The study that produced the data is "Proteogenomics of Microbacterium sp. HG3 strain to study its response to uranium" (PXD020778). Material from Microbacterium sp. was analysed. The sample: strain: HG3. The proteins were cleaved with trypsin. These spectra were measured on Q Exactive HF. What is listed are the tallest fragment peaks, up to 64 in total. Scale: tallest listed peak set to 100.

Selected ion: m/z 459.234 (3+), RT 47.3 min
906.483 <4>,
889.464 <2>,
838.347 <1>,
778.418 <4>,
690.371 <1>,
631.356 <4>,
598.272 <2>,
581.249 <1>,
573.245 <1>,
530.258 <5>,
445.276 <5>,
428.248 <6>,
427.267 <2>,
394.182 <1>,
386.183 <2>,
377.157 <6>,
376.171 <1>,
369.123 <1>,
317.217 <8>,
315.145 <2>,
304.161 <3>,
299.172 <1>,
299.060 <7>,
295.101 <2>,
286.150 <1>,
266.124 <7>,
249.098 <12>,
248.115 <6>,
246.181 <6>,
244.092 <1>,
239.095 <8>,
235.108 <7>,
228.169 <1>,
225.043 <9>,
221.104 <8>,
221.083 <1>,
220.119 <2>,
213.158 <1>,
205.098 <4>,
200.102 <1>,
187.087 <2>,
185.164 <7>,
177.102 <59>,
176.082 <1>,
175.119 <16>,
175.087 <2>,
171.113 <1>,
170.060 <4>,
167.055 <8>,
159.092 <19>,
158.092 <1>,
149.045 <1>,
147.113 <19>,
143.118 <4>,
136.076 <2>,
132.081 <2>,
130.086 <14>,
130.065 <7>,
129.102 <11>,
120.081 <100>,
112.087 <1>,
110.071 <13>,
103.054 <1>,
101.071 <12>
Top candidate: GFQHQFWQAVK
Conf.: 99%
Modified residues: none
Explained intensity: 69%
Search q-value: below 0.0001
Fragment ions: 147.113 -> y1, 246.181 -> y2, 317.217 -> y3, 445.276 -> y4, 631.356 -> y5, 778.418 -> y6, 906.483 -> y7, 205.098 -> b2, 598.272 -> b5, 129.102 -> y1-H2O, 130.086 -> y1-NH3, 228.169 -> y2-H2O, 427.267 -> y4-H2O, 428.248 -> y4-NH3, 889.464 -> y7-NH3, 187.087 -> b2-H2O, 315.145 -> b3-H2O, 581.249 -> b5-NH3, 177.102 -> a2, 143.118 -> internal AV-CO, 171.113 -> internal AV, 200.102 -> internal QA, 266.124 -> internal QH, 299.172 -> internal QAV, 386.183 -> internal WQA, 394.182 -> internal QHQ, 101.071 -> imm Q, 110.071 -> imm H, 120.081 -> imm F, 159.092 -> imm W